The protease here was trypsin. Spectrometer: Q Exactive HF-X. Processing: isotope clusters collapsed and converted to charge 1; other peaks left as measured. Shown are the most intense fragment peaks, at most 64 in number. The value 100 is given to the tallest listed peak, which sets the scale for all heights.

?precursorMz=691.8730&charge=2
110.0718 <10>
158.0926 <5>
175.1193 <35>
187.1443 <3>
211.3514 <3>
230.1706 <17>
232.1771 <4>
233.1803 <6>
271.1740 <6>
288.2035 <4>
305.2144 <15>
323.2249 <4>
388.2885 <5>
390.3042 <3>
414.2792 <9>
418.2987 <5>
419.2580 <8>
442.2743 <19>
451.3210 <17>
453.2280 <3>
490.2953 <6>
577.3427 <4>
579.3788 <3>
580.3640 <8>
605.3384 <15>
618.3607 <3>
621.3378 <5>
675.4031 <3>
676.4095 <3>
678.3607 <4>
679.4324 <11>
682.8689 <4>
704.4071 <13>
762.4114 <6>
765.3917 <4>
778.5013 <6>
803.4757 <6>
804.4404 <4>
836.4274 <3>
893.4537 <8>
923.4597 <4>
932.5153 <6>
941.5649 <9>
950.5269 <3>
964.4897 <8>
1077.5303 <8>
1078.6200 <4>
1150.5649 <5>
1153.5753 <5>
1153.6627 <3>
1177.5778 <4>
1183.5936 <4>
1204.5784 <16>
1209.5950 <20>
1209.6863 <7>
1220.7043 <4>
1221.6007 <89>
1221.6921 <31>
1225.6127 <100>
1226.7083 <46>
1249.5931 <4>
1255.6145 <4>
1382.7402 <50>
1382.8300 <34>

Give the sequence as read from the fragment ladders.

The precursor's neutral mass is 1381.731 Da, given m/z 691.8730 and charge 2+.

Reading the y ions from the C-terminus, with water plus a proton (19.018) as the start:
y1 175.1193: +156.1015 = R
y2 288.2035: +113.0842 = L/I
y? 618.3607: +330.1572 = residues not identified by this step
y? 762.4114: +144.0507 = a gap that could be G + S
y? 893.4537: +131.0423 = M
y? 964.4897: +71.0360 = A
Going from the last y ion to the whole peptide (MH+): 418.25 = N with the terminal +304.21

b series from the N-terminal end, starting value H+ (1.007):
b1 419.2580: +418.2507 = N with the terminal +304.21
b2 490.2953: +71.0373 = A
b3 621.3378: +131.0425 = M
b4 678.3607: +57.0229 = G
b5 765.3917: +87.0310 = S
b6 836.4274: +71.0357 = A
b7 923.4597: +87.0323 = S

Joining the ladders at b 923.4597 and y 288.2035: 172.08 = a gap that could be A + T

Putting the steps together: [TMTpro]-NAMGSAS<172.08>LR. This is not a full sequence. Leu and Ile weigh the same, so both are written L.

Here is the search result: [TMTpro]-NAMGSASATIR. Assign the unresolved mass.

Gap 172.08 -> AT (172.085)
The peptide's calculated mass is 1381.731 Da.

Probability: 99%
Annotation: y1 = 175.1193, y2 = 288.2035, y6 = 618.3607, y8 = 762.4114, y9 = 893.4537, y10 = 964.4897, b1 = 419.2580, b2 = 490.2953, b3 = 621.3378, b4 = 678.3607, b5 = 765.3917, b6 = 836.4274, b7 = 923.4597, y1-NH3 = 158.0926, y2-NH3 = 271.1740, y4-H2O = 442.2743, b9-H2O = 1077.5303, precursor-H2O++ = 682.8689, precursor = 1382.7402, intact tag = 305.2144